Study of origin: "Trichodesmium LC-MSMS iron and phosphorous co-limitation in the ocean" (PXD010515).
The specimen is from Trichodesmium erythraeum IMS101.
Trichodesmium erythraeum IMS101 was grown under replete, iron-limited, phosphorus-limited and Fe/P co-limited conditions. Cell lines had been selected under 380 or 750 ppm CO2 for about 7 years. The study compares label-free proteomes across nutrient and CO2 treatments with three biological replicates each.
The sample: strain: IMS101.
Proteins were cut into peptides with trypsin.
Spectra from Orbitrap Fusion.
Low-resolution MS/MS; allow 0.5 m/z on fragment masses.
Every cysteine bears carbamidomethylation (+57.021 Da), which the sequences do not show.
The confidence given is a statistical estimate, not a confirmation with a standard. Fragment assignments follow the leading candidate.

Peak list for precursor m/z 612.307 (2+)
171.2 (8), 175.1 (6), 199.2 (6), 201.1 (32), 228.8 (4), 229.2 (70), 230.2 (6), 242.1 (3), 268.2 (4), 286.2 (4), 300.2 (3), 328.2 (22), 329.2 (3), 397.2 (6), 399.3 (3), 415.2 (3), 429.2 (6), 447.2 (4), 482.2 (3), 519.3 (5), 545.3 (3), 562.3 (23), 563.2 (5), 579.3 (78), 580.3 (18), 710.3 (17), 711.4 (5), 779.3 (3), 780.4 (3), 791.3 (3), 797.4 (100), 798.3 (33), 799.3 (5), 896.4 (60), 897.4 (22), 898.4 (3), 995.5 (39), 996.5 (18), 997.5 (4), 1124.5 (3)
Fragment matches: 175.1 y1, 482.2 y4, 579.3 y5, 710.3 y6, 797.4 y7, 896.4 y8, 995.5 y9, 1124.5 y10, 229.2 b2, 328.2 b3, 562.3 y5-NH3, 779.3 y7-H2O, 201.1 a2, 300.2 a3, 563.2 y5-NH3 iso1, 580.3 y5 iso1, 711.4 y6 iso1, 798.3 y7 iso1, 897.4 y8 iso1, 996.5 y9 iso1
Hits: {"VEVVSMPGSYR": "very high, 99%"}
PTMs: none
Elemental formula: C53H86N14O17S
Calculated monoisotopic mass: 1222.6016 Da
Intensity explained: 87%
Bonds covered: 8 of 10
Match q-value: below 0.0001
Taxon: Trichodesmium erythraeum
Neutral mass: 1222.599 Da
Order not fixed by the main ion series: G8-Y10